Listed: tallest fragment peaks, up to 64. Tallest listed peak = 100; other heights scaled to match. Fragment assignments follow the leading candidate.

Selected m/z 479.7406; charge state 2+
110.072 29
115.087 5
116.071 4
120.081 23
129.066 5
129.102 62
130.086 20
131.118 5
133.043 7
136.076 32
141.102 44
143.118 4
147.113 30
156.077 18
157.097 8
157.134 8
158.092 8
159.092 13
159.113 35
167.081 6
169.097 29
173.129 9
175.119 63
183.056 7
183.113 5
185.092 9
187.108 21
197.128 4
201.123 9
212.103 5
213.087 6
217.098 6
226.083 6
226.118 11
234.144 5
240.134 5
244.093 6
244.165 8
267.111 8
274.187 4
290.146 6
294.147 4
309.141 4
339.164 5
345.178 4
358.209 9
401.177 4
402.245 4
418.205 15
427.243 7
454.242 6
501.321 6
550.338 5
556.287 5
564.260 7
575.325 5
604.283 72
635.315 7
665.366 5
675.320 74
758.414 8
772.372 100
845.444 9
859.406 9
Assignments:
y1: 175.119
y2: 290.146
y3: 418.205
y4: 604.283
y5: 675.320
y6: 772.372
y7: 859.406
b2: 187.108
y1-17: 158.092
y3-17: 401.177
b2-18: 169.097
a2: 159.113
internal-SP-28: 157.097
internal-SP-18: 167.081
internal-SP: 185.092
internal-QD: 244.093
immonium W: 159.092
Proposed peptide: VSPAWQDR - 0.99
Mods: none
Backbone bonds with an ion: 7 of 7
Precursor neutral mass: 957.467 Da
Order not shown by the fragments: none

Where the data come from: The study's record names Spodoptera frugiperda and Trichoplusia ni. Experimental condition: strain: Sf21; material: cells; extract: tryptic peptides, high pH reversed-phase prefractionated; method: MaxQuant Andromeda peak list, HCD FTMS. Peptides were generated by digestion with trypsin. Fragments with a clear isotope pattern were recalculated as singly charged ions.